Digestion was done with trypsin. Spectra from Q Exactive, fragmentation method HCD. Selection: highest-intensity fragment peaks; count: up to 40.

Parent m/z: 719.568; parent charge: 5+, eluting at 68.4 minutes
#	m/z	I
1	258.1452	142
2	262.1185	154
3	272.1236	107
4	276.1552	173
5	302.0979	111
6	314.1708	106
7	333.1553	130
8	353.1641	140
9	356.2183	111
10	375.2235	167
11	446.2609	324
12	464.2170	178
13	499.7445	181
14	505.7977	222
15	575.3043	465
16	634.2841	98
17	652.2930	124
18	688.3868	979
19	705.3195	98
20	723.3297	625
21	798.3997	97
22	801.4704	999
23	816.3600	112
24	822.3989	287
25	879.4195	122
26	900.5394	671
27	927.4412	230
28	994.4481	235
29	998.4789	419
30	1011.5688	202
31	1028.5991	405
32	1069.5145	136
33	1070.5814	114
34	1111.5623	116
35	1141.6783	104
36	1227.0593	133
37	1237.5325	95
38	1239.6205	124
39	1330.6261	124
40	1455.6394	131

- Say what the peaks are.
  801.4704 is y7, 688.3868 is y6, 900.5394 is y8, 723.3297 is b7, 575.3043 is y5, 1028.5991 is y9, 446.2609 is y4, 822.3989 is b8, 994.4481 is b10, 505.7977 is y9-H2O(2+), 1011.5688 is y9-NH3, 464.2170 is b4, 276.1552 is y2, 375.2235 is y3, 262.1185 is int. GGF, 258.1452 is y2-H2O, 353.1641 is b7-H2O(2+), 1227.0593 is b24(2+), 1455.6394 is b15, 333.1553 is int. GGFA, 652.2930 is b6, 879.4195 is b9, 356.2183 is int. ILE, 302.0979 is int. GDE, 272.1236 is int. VGD, 314.1708 is int. EAI, 1141.6783 is y10, 705.3195 is b7-H2O, 634.2841 is b6-H2O, 1237.5325 is b13

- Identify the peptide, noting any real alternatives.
  DKGYSTAVGDEGGFAPNLKTDEEAIQVILEAVEK
Chance of being right: 99%

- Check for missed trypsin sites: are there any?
  Yes: after K2 and K19 (2 in all).

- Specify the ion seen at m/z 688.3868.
  The identity of the m/z 688.3868 peak is y6: the last 6 residues (LEAVEK), charge 1+.

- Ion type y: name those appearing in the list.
  y2, y3, y4, y5, y6, y7, y8, y9 and y10.

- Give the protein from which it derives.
  Enolase (eno, A3DBQ5, Acetivibrio thermocellus), residues 198 to 231.